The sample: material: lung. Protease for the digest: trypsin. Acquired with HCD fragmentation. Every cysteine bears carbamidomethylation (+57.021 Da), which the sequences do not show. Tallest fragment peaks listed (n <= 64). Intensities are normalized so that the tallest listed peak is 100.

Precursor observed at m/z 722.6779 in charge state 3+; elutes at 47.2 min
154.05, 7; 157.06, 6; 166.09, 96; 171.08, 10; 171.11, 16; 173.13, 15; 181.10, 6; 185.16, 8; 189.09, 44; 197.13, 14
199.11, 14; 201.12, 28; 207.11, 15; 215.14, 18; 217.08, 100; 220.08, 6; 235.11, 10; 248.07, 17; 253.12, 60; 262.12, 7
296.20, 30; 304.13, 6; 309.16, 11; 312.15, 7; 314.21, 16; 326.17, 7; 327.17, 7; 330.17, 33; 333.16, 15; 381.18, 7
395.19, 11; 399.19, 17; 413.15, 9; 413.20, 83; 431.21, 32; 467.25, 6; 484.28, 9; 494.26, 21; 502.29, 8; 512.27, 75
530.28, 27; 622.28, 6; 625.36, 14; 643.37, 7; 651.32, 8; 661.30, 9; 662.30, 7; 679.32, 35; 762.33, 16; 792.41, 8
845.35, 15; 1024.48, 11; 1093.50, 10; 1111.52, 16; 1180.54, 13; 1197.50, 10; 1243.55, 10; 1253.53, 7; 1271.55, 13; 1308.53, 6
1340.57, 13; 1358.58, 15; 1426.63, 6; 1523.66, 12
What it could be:
1. SELTVIPTQGGTHPTFSCSF, probability 99%
Modified residues: only the fixed ones | Chemical formula: C95H144N24O32S | Calculated monoisotopic mass: 2165.0099 Da | Precursor mass error: +0.9 ppm | Cleavages seen: 10 of 19 | Specificity: one end was not made by the enzyme
Annotated peaks:
154.05, 7 "?"; 157.06, 6 "?"; 166.09, 96 "y1"; 171.08, 10 "?"; 171.11, 16 "internal PT-28"; 173.13, 15 "internal TV-28"; 181.10, 6 "internal PT-18"; 185.16, 8 "?"; 189.09, 44 "a2"; 197.13, 14 "internal LT-18"
199.11, 14 "internal PT"; 201.12, 28 "internal TV"; 207.11, 15 "?"; 215.14, 18 "internal LT"; 217.08, 100 "b2"; 220.08, 6 "internal SC-28"; 235.11, 10 "y2-18"; 248.07, 17 "internal SC"; 253.12, 60 "y2"; 262.12, 7 "?"
296.20, 30 "internal LTV-18"; 304.13, 6 "?"; 309.16, 11 "internal PTQ-18"; 312.15, 7 "b3-18"; 314.21, 16 "internal LTV"; 326.17, 7 "?"; 327.17, 7 "internal PTQ"; 330.17, 33 "b3"; 333.16, 15 "?"; 381.18, 7 "?"
395.19, 11 "?"; 399.19, 17 "?"; 413.15, 9 "y3"; 413.20, 83 "b4-18"; 431.21, 32 "b4"; 467.25, 6 "?"; 484.28, 9 "?"; 494.26, 21 "?"; 502.29, 8 "a5"; 512.27, 75 "b5-18"
530.28, 27 "b5"; 622.28, 6 "?"; 625.36, 14 "?"; 643.37, 7 "?"; 651.32, 8 "?"; 661.30, 9 "?"; 662.30, 7 "?"; 679.32, 35 "?"; 762.33, 16 "y14(2+)"; 792.41, 8 "?"
845.35, 15 "y7"; 1024.48, 11 "?"; 1093.50, 10 "?"; 1111.52, 16 "?"; 1180.54, 13 "?"; 1197.50, 10 "y11"; 1243.55, 10 "?"; 1253.53, 7 "?"; 1271.55, 13 "?"; 1308.53, 6 "y12-17"
1340.57, 13 "?"; 1358.58, 15 "?"; 1426.63, 6 "?"; 1523.66, 12 "y14"